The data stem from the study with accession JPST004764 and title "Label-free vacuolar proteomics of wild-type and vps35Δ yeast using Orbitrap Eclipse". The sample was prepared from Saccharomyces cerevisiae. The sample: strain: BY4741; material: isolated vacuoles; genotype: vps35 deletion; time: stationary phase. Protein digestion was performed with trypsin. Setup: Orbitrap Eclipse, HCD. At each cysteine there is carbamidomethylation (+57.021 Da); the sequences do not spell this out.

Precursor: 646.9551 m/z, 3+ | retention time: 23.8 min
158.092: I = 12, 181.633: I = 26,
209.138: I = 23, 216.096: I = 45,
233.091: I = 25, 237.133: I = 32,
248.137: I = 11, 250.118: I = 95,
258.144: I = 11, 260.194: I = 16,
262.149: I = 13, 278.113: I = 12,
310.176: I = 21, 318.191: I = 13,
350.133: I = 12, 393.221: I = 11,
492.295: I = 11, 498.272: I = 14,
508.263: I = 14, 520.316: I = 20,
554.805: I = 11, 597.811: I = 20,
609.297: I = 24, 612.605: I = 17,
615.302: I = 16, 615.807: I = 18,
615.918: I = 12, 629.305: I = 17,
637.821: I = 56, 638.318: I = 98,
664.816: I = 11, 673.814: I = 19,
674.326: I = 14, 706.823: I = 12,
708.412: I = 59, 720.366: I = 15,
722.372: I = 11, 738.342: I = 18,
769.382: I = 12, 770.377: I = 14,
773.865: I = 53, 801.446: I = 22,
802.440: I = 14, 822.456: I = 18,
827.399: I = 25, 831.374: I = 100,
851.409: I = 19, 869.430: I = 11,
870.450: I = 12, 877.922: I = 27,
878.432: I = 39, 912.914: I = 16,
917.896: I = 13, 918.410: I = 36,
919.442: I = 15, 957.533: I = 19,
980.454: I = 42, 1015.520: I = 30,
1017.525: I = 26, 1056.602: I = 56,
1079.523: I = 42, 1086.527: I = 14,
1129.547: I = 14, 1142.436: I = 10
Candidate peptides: {"NYDAEEMAHDDKPLYK": "99%"}
PTMs: none
Formula: C84H123N21O30S
Error: -1.6 ppm
Intensity explained: 28%
Taxon: Saccharomyces cerevisiae
Neutral mass: 1937.843 Da
Cleavage: one end was not made by the enzyme
Residues whose order the peaks leave open: M7-A8, H9-K12, P13-L14, Y15-K16
Fragment assignments:
250.118: a2
278.113: b2
310.176: y2
350.133: internal YDA
508.263: y8²⁺
520.316: y4
609.297: y10²⁺
664.816: y11-H2O²⁺
673.814: y11²⁺
738.342: y12²⁺
773.865: y13²⁺
831.374: y14²⁺
912.914: y15²⁺
1015.520: y8